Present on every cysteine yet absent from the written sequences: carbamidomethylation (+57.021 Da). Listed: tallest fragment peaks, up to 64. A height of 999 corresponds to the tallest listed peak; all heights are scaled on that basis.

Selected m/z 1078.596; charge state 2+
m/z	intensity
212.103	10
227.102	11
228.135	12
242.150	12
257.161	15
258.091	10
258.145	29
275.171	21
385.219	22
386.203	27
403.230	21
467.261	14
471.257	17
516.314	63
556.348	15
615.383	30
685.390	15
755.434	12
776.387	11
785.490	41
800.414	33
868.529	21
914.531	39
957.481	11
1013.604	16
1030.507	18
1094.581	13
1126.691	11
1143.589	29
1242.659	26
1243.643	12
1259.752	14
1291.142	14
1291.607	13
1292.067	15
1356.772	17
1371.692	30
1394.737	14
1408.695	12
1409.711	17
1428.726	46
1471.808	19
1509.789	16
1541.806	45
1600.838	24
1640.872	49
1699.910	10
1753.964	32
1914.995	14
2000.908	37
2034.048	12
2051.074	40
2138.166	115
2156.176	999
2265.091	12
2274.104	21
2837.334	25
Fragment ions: {"275.17": "y2", "403.23": "y3", "516.31": "y4", "615.38": "y5", "785.49": "y7", "914.53": "y8", "1013.60": "y9", "1126.69": "y10", "1356.77": "y12", "1471.81": "y13", "1600.84": "y14", "1699.91": "y15", "1915.00": "y18", "556.35": "b6", "685.39": "b7", "800.41": "b8", "1030.51": "b10", "1143.59": "b11", "1242.66": "b12", "1371.69": "b13", "1428.73": "b14", "1541.81": "b15", "1640.87": "b16", "1753.96": "b17", "257.16": "y2-18", "258.15": "y2-17", "385.22": "y3-18", "386.20": "y3-17", "2156.18": "p", "228.14": "internal LGG"}
Plausible peptides:
* KLGGTVEDTELVEGLVLQQK (0.99)
PTMs: none | Chemical formula: C94H162N24O33 | Intensity explained: 77%

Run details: Taxonomy: Nematostella vectensis. The peptides result from digestion with trypsin. MS/MS acquired on Q Exactive. These are deconvoluted peaks, so an ion of higher charge, the precursor included, can appear at its 1+ m/z.